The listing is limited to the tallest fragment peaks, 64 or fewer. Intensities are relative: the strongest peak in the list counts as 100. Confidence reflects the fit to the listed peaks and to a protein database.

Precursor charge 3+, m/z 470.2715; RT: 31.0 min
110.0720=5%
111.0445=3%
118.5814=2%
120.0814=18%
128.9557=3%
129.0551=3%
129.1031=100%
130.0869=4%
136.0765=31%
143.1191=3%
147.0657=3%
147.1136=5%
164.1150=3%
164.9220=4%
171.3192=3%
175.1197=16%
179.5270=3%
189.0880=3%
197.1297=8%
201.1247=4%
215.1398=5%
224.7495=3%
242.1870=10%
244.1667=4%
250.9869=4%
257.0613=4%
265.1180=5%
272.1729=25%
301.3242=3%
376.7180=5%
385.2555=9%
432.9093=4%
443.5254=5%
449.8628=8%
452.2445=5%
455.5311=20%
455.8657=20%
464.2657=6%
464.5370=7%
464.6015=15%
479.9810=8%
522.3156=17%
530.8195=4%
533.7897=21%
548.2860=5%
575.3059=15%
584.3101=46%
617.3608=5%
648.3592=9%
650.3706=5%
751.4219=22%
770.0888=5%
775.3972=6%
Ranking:
- LKTSEVTQHLPR - 0.99
Modifications: none | Formula: C61H105N19O19 | Theoretical neutral mass: 1407.7834 Da | Backbone bonds with an ion: 9 of 11 | Source protein: Tyrosine-protein phosphatase non-receptor type 9 (PTPN9, P43378) | Protein's organism: Homo sapiens | Observed mass: 1407.793 Da | Order not fixed by the main ion series: S4-V6
Peak annotations: 110.07: Imm-H; 175.12: y1+; 242.19: b2+; 272.17: y2+; 385.26: y3+; 464.27: parent-H2O+++; 522.32: y4+; 533.79: y9++; 575.31: y10-H2O++; 584.31: y10++; 648.36: y11++; 650.37: y5+; 751.42: y6+

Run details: organism=Homo sapiens. Fragmentation by HCD.